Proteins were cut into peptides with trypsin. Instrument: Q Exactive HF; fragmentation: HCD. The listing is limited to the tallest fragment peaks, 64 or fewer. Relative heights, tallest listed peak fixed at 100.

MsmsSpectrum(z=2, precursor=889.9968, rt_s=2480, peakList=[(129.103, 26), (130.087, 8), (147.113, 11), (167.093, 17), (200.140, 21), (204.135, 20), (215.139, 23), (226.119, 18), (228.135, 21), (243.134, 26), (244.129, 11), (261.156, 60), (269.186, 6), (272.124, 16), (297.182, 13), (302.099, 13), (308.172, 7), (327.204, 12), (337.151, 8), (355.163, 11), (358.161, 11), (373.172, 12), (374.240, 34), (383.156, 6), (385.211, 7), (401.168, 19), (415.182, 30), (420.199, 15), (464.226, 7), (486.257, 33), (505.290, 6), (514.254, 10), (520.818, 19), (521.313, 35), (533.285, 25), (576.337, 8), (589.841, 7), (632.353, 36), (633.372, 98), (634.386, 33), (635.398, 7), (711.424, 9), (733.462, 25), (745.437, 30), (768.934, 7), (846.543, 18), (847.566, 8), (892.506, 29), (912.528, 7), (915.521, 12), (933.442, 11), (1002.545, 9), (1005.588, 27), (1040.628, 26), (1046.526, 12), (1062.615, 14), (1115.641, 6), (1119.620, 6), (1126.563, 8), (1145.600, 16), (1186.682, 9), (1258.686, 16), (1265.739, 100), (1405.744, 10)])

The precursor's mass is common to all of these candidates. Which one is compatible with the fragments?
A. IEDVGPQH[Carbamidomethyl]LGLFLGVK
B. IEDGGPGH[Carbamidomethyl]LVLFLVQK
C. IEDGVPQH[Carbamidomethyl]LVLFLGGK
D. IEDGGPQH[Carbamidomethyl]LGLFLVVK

C.

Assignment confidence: fairly confident
Interpreted peaks: 129.103 y1-H2O, 130.087 y1-NH3, 147.113 y1, 204.135 y2, 215.139 a2, 226.119 internal-PQ, 228.135 internal-LGG, 243.134 b2, 244.129 y3-NH3, 261.156 y3, 272.124 internal-DGV, 302.099 internal-EDG, 308.172 internal-H[Carbamidomethyl]L, 358.161 b3, 374.240 y4, 401.168 internal-EDGV, 415.182 b4, 420.199 internal-PQH[Carbamidomethyl], 486.257 a5, 514.254 b5, 520.818 y9 2+, 521.313 y5, 533.285 internal-PQH[Carbamidomethyl]L, 576.337 y10-NH3 2+, 632.353 internal-PQH[Carbamidomethyl]LV, 633.372 y11 2+, 634.386 y6, 711.424 y13 2+, 733.462 y7, 745.437 internal-PQH[Carbamidomethyl]LVL, 768.934 y14 2+, 846.543 y8, 933.442 b8, 1040.628 y9, 1046.526 b9, 1145.600 b10, 1258.686 b11, 1265.739 y11, 1405.744 b12